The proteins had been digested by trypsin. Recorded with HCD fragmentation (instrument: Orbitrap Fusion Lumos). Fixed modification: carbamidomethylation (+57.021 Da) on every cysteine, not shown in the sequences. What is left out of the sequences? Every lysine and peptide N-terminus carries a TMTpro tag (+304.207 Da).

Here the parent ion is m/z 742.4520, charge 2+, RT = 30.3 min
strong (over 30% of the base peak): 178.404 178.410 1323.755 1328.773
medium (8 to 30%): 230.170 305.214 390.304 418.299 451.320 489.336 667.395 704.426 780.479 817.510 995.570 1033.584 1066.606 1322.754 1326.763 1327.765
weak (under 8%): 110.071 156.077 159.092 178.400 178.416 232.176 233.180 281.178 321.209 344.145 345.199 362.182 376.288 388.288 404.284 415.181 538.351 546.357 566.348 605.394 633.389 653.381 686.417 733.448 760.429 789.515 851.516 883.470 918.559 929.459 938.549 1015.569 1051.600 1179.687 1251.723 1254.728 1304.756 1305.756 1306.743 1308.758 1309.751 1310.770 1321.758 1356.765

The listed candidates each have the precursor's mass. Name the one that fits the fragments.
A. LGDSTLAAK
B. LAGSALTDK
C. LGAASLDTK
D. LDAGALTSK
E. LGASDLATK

LAGSALTDK, labeled B.

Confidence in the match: almost certain
Assignments: 305.214 [cleaved tag]; 390.304 [a_1]; 418.299 [b_1]; 451.320 [y_1]; 489.336 [b_2]; 546.357 [b_3]; 566.348 [y_2]; 605.394 [a_4]; 633.389 [b_4]; 667.395 [y_3]; 686.417 [b_5-H2O]; 704.426 [b_5]; 733.448 [precursor-H2O²⁺]; 780.479 [y_4]; 789.515 [a_6]; 817.510 [b_6]; 851.516 [y_5]; 918.559 [b_7]; 938.549 [y_6]; 995.570 [y_7]; 1015.569 [b_8-H2O]; 1033.584 [b_8]; 1066.606 [y_8]